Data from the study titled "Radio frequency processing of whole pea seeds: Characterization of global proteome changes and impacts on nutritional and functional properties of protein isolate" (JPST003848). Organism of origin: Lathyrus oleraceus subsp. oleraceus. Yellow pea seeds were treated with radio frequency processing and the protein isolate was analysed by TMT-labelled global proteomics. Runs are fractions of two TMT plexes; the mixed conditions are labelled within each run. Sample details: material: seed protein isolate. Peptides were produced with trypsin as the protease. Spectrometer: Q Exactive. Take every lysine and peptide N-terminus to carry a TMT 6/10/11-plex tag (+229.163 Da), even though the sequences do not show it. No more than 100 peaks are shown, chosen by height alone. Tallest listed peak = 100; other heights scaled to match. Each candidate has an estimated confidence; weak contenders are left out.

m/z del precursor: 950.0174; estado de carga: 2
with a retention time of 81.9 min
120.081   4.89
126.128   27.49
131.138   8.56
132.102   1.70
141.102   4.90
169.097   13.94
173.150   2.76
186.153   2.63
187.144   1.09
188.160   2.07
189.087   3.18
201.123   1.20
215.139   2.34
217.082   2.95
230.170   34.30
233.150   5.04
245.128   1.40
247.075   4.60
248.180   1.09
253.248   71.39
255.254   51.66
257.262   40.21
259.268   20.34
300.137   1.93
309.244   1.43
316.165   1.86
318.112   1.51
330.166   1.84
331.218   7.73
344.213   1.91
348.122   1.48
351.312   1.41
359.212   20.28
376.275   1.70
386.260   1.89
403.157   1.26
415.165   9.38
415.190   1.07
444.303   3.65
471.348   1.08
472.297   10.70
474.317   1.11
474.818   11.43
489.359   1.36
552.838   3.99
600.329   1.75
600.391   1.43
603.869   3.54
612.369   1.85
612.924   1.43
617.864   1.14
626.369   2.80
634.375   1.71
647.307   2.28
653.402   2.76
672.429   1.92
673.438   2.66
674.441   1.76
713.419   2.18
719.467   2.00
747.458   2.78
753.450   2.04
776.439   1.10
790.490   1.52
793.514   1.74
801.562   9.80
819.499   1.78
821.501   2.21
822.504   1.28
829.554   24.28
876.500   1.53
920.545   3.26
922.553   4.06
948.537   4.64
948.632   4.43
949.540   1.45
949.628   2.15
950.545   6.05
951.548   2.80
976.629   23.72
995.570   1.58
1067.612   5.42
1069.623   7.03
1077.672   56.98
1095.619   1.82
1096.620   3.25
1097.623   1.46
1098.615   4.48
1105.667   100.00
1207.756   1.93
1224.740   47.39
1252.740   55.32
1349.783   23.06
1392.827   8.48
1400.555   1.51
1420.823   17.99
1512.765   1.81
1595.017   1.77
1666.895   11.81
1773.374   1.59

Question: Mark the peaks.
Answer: 132.10 y1, 233.15 y2, 647.31 y6, 359.21 b1, 472.30 b2, 829.55 b3, 976.63 b4, 1105.67 b5, 1252.74 b6, 1349.78 b7, 1420.82 b8, 776.44 b9++, 1666.90 b10, 215.14 y2-H2O, 330.17 y3-H2O, 617.86 b6-H2O++, 331.22 a1, 444.30 a2, 801.56 a3, 948.63 a4, 1077.67 a5, 1224.74 a6, 1392.83 a8, 300.14 int PAM, 316.17 int FPA, 318.11 int AMD, 348.12 int MDT, 415.17 int PAMD, 634.38 int KFE, 747.46 int IKFE, 120.08 imm. F, 230.17 whole tag, 126.13 reporter, 131.14 reporter, 949.63 a4 13C

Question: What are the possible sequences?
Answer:
1) EIKFEFPAMDTL: 99%